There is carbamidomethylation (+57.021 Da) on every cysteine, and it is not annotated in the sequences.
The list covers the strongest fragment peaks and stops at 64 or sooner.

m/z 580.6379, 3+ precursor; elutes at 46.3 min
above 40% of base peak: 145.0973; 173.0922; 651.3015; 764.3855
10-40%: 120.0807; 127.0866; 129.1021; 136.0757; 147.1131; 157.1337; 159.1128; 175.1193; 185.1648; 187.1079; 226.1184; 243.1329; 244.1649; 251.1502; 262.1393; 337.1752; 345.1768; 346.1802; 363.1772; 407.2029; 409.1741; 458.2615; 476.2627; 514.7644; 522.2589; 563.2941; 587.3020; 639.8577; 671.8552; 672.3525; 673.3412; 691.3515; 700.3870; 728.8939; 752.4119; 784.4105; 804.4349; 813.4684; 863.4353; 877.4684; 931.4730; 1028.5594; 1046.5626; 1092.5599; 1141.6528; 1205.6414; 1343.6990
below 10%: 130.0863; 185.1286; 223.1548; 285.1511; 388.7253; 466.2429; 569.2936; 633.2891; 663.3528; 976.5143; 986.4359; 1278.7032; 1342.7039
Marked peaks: 147.1131 = y1, 262.1393 = y2, 409.1741 = y3, 522.2589 = y4, 651.3015 = y5, 764.3855 = y6, 877.4684 = y7, 1092.5599 = y9, 1205.6414 = y10, 1342.7039 = y11, 671.8552 = y11²⁺, 784.4105 = y13²⁺, 173.0922 = b2, 863.4353 = b8, 976.5143 = b9, 129.1021 = y1-H2O, 130.0863 = y1-NH3, 345.1768 = y3-CH4SO, 458.2615 = y4-CH4SO, 587.3020 = y5-CH4SO, 633.2891 = y5-H2O, 700.3870 = y6-CH4SO, 813.4684 = y7-CH4SO, 1028.5594 = y9-CH4SO, 1141.6528 = y10-CH4SO, 1278.7032 = y11-CH4SO, 639.8577 = y11-CH4SO²⁺, 752.4119 = y13-CH4SO²⁺, 145.0973 = a2, 223.1548 = internal HL-CO, 226.1184 = internal PQ, 243.1329 = internal LE, 251.1502 = internal HL, 363.1772 = internal PQH, 466.2429 = internal QHLS, 476.2627 = internal PQHL, 563.2941 = internal PQHLS, 691.3515 = internal PQHLSQ
Assignment: ATPQHLSQLLELM(ox)DK (firm)
Calculated monoisotopic mass: 1738.8924 Da
Bond coverage: 11 of 14
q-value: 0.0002
Residues whose order the peaks leave open: A1-T2, P3-Q4, S7-Q8

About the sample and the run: Recorded for this sample: organism: Metallosphaera javensis and Candidatus Micrarchaeota ARM-1; material: whole cells; treatment: co-culture with symbiont ARM-1. Proteins were digested with trypsin. Instrument used: Orbitrap Exploris 480. Fragmentation used: HCD.